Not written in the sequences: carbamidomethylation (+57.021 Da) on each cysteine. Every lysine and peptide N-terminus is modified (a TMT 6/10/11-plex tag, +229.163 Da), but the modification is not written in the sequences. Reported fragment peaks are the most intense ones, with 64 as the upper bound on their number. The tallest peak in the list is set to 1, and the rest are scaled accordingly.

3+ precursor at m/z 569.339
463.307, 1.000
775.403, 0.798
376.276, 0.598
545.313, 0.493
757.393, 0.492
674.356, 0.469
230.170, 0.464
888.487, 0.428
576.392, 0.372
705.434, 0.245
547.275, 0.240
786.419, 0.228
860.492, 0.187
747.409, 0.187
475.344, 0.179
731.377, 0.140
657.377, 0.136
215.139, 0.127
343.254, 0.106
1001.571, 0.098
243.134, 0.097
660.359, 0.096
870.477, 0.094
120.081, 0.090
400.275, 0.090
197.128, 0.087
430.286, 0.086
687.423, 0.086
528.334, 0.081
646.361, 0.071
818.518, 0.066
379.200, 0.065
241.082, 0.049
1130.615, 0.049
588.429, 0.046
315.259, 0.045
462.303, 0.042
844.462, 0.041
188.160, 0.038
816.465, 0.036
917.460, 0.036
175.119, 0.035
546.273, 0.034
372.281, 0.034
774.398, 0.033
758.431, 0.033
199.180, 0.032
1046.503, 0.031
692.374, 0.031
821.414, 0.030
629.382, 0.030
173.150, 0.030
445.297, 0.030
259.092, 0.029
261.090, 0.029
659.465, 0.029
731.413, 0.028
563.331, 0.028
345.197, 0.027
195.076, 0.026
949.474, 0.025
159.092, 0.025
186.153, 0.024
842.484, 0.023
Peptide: LSDETLLEISK (firm)
Modifications: only the fixed ones; Formula: C70[13C]8H134N14[15N]2O25; Calculated monoisotopic mass: 1704.9915 Da; Explained intensity: 75%; Bond coverage: 10 of 10; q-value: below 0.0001; Protein: Hexokinase-2 (HK2, P52789); Residues: 31-41; Taxon: Homo sapiens; Observed mass: 1704.995 Da; Order not fixed by the main ion series: none
Fragment ions:
- y2+, 463.31
- b5+, 775.40
- y1+, 376.28
- b3+, 545.31
- b5-H2O+, 757.39
- b4+, 674.36
- cleaved tag, 230.17
- b6+, 888.49
- y3+, 576.39
- y4+, 705.43
- a6+, 860.49
- a5+, 747.41
- TL internal, 215.14
- b1+, 343.25
- b7+, 1001.57
- LE internal, 243.13
- b6-H2O+, 870.48
- TL-H2O internal, 197.13
- b2+, 430.29
- y4-H2O+, 687.42
- a4+, 646.36
- y5+, 818.52
- b8+, 1130.62
- a1+, 315.26
- y2-H2O+, 445.30
- prec-H2O+++, 563.33
Likely interfering peptide: AMDLVQEEFLQR, 3+, precursor 569.97. Ions: y1+ 175.12, b3+ 547.28, b4+ 660.36, y5+ 692.37, y6+ 821.41, y7+ 949.47

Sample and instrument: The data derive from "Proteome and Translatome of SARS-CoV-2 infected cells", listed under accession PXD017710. The sample was prepared from Homo sapiens. Sample conditions: run type: fraction series; material: cells; fraction: 3. enzyme=trypsin. These are HCD spectra acquired on Q Exactive HF.